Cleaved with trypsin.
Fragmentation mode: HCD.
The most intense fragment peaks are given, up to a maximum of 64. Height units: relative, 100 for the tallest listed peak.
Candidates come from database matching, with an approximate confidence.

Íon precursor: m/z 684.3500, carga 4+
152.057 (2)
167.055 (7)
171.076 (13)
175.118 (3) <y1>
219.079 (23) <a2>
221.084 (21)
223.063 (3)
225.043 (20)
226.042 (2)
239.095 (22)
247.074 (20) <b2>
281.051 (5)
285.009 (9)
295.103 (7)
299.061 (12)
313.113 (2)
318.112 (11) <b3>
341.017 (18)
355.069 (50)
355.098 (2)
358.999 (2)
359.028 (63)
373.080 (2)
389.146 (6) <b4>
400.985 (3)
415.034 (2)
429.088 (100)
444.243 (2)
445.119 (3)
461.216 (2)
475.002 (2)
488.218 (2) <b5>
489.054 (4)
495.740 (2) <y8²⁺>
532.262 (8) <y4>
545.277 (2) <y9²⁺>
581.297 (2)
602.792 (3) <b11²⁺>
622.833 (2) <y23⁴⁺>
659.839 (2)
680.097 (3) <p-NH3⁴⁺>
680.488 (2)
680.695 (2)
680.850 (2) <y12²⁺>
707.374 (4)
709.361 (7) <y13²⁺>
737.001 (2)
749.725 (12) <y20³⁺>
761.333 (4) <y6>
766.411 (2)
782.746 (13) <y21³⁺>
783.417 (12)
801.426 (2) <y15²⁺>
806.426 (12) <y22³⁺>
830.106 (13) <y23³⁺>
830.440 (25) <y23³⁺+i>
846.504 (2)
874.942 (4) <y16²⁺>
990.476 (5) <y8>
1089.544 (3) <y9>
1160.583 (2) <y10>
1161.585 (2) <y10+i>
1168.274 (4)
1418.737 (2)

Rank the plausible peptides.
DMAAVQRTLM(ox)ALGSLAVTKNDGHYR - very high, 99%